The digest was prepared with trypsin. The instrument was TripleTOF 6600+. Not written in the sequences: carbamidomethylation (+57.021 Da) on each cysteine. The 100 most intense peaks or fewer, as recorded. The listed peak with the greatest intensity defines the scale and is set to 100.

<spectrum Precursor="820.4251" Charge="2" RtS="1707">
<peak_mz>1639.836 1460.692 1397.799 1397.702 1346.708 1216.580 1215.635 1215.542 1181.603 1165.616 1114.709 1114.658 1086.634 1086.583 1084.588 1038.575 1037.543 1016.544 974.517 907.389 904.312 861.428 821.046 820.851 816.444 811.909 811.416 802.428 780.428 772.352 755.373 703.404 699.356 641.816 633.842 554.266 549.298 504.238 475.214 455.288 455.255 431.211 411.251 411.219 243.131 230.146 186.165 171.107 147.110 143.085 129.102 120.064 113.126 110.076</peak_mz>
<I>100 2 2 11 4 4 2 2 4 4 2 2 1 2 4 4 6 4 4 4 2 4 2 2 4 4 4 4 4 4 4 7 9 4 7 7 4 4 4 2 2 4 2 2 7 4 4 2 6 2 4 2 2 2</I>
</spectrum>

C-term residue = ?
K, that is, lysine.

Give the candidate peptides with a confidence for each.
LEMTKEQLLEMFK (confidence 99%)

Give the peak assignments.
1639.836 (parent), 1397.702 (y(11)), 699.356 (y(11)^2), 243.131 (b(2)), 554.266 (y(4)), 633.842 (y(10)^2), 147.110 (y(1)), 1037.543 (y(8)), 755.373 (y(12)-NH3^2), 811.416 (parent-H2O^2), 129.102 (y(1)-H2O), 475.214 (b(4)), 780.428 (y(6)), 1165.616 (y(9)), 1086.583 (b(9)), 1215.635 (b(10))

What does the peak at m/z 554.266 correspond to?
Peak m/z 554.266 -> y(4): the last 4 residues (EMFK), charge 1+.

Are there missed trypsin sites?
1 missed: after K5.

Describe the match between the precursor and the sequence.
Calc. m/z 820.4253, error -0.3 ppm.

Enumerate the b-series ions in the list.
b2, b4, b9 and b10.